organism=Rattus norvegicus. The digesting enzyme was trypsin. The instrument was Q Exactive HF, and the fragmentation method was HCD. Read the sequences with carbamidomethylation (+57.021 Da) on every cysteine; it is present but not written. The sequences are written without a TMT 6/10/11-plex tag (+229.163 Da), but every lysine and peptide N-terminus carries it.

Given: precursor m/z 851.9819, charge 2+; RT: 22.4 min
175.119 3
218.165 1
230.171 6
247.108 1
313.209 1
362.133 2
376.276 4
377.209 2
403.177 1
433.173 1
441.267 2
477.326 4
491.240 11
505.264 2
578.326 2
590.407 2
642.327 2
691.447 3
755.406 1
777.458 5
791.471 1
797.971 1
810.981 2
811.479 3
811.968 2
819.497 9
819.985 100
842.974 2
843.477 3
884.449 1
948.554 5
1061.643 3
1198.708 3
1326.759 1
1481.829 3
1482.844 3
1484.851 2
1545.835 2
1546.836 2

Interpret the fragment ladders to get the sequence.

Neutral precursor mass: 1701.949 Da, from m/z 851.9819 at charge 2+.

y ions read from the C-terminal end; the starting point is water plus a proton (19.018):
y1 376.276: +357.258 = K(+229.16)
y2 477.326: +101.050 = T
y3 590.407: +113.081 = L/I
y4 691.447: +101.040 = T
y6 948.554: +257.107 = a gap that could be A + W, or E + Q
y7 1061.643: +113.089 = L/I
y8 1198.708: +137.065 = H
y9 1326.759: +128.051 = Q
Gap between the last y ion and the whole peptide (MH+): 376.20 = M(+15.99) with the terminal +229.16

b ions in order from the N-terminus, measured from a proton (1.007):
b1 377.209: +376.202 = M(+15.99) with the terminal +229.16
b2 505.264: +128.055 = Q
b3 642.327: +137.063 = H
b4 755.406: +113.079 = L/I
b5 884.449: +129.043 = E

Between the cleavages of b 884.449 and y 691.447, by the precursor mass: 128.07 = Q

M[Oxidation]QHLEQTLTK, calculated mass 1701.949 Da, is the peptide that was matched. Telling L from I takes more than these masses.

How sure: 99%
Identified fragments:
tag ion 230.17
y1 376.28
b1 377.21
b2-CH4SO 441.27
y2 477.33
b2 505.26
b3-CH4SO 578.33
y3 590.41
b3 642.33
y4 691.45
b4 755.41
p-CH4SO++ 819.99
p-H2O++ 842.97
p-NH3++ 843.48
b5 884.45
y6 948.55
y7 1061.64
y8 1198.71
y9 1326.76